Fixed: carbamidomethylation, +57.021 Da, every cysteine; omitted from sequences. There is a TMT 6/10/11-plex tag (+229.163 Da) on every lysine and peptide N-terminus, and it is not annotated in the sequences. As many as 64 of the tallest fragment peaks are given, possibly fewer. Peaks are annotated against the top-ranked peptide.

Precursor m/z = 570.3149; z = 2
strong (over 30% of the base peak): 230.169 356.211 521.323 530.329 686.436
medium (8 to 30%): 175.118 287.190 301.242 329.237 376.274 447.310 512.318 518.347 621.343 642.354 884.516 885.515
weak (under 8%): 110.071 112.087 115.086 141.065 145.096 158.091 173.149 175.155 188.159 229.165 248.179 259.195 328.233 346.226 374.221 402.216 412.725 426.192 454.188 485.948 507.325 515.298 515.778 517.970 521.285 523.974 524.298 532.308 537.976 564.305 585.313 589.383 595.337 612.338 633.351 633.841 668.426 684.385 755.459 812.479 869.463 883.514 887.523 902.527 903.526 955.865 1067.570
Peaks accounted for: 376.274 (y1 +K) | 447.310 (y2 +A) | 518.347 (y3 +A) | 589.383 (y4 +A) | 686.436 (y5 +P) | 287.190 (b1 +G) | 454.188 (b2 +S(ph)) | 755.459 (y6-H3PO4) | 356.211 (b2-H3PO4) | 524.298 (b4-H3PO4) | 595.337 (b5-H3PO4) | 259.195 (a1) | 426.192 (a2) | 521.323 (p-H3PO4^2+) | 230.169 (whole tag)
Suggested sequence: GS(ph)PAAAK, probability 0.99
PTMs: phosphorylation on S2
Formula: C41[13C]8H85N10[15N]2O16P
Error: -0.1 ppm
Matched intensity: 45%
Backbone bonds with an ion: 6 of 6
Protein: Uncharacterized protein (CHLRE_03g174800v5, A0A2K3DXC2)
Protein positions: 77-83
Protein's organism: Chlamydomonas reinhardtii
Neutral mass: 1138.615 Da

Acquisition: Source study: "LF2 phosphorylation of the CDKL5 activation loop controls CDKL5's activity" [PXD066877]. This one is from Chlamydomonas reinhardtii. Protease used: trypsin. Ion dissociation was performed by HCD.